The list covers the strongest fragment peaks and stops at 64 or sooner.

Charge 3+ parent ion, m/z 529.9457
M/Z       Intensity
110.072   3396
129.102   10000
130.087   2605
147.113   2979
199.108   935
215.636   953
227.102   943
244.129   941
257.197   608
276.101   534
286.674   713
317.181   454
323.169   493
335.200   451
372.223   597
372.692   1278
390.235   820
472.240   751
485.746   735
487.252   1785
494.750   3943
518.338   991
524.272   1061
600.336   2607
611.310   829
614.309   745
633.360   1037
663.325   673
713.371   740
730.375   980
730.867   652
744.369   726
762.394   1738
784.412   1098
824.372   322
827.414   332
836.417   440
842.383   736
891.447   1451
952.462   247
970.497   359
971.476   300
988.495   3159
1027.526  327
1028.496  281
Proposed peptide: KKDDIPEEDKGSVK (confidence 99%)
PTMs: none
Monoisotopic mass: 1586.8152 Da
Intensity explained: 70%
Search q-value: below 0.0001
Precursor neutral mass: 1586.815 Da
Labelled peaks: 129.102 b2++; 130.087 y1-NH3; 147.113 y1; 199.108 internal PE-CO; 227.102 internal PE; 244.129 b4++; 257.197 b2; 317.181 y6++; 372.223 b3; 390.235 y4; 472.240 internal KDDI; 485.746 y9-H2O++; 487.252 b4; 494.750 y9++; 524.272 parent-NH3+++; 600.336 b5; 633.360 y6; 730.375 y13++; 762.394 y7; 891.447 y8; 971.476 y9-NH3; 988.495 y9

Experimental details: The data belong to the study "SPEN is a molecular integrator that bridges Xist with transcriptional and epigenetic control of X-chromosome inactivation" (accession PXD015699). The analysed material came from Mus musculus. The digest was prepared with trypsin. The instrument in this experiment was Q Exactive HF-X; ions were fragmented by HCD.